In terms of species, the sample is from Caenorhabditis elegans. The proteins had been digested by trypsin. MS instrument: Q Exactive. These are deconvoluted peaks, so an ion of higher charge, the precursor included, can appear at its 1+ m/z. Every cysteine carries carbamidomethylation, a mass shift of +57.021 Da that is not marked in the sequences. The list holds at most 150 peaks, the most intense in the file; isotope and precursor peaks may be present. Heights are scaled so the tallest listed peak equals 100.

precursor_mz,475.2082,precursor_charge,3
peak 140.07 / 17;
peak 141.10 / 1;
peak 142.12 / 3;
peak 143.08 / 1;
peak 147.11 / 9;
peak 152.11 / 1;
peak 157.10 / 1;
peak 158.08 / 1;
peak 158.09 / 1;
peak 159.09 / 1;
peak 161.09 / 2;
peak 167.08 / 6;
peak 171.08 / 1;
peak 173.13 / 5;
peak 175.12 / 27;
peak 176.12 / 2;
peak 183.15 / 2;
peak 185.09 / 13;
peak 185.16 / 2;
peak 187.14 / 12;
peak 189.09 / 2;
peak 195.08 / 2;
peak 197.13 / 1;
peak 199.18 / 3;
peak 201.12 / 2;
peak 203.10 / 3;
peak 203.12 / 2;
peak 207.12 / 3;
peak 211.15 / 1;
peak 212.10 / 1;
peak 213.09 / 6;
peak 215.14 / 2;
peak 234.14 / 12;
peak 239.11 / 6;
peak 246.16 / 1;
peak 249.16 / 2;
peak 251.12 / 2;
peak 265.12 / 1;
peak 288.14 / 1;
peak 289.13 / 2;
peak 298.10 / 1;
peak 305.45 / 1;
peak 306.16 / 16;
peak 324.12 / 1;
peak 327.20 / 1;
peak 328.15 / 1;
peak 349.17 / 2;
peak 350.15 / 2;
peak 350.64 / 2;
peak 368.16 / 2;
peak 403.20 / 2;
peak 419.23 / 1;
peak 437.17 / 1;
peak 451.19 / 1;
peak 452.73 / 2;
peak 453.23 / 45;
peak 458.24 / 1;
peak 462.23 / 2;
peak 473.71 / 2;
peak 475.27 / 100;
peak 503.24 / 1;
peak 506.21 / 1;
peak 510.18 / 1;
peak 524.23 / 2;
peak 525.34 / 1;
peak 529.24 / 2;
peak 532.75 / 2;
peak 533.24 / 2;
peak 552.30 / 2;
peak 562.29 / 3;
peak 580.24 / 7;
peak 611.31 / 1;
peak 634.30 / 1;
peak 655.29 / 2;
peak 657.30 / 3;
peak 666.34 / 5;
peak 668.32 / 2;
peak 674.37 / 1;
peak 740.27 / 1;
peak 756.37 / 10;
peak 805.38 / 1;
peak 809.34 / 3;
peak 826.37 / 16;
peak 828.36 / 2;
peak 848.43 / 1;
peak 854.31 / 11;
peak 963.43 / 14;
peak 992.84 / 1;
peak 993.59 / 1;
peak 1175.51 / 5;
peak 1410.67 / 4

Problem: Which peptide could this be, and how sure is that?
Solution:
1) ETETHCNVFMR - 0.99

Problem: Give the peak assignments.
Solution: y1-NH3 (158.09); y1 (175.12); y1 isotope (176.12); a2 (203.10); b2-H2O (213.09); internal TH (239.11); y2-NH3 (289.13); internal HC (298.10); y2 (306.16); y3 (453.23); y8-NH3^2 (524.23); y8^2 (532.75); y4 (552.30); b5-H2O (580.24); y5 (666.34); b6-H2O (740.27); y6-NH3 (809.34); y6 (826.37); b7-H2O (854.31); y7 (963.43); y9-H2O (1175.51)

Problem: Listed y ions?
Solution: y1, y2, y3, y4, y5, y6, y7 and y8.

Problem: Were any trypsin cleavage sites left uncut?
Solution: No.

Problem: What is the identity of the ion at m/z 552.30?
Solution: m/z 552.30 is assigned as y4, that is, the last 4 residues (VFMR), charge 1+.

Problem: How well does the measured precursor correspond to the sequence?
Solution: m/z calculated: 475.2079. Resulting error: +0.5 ppm.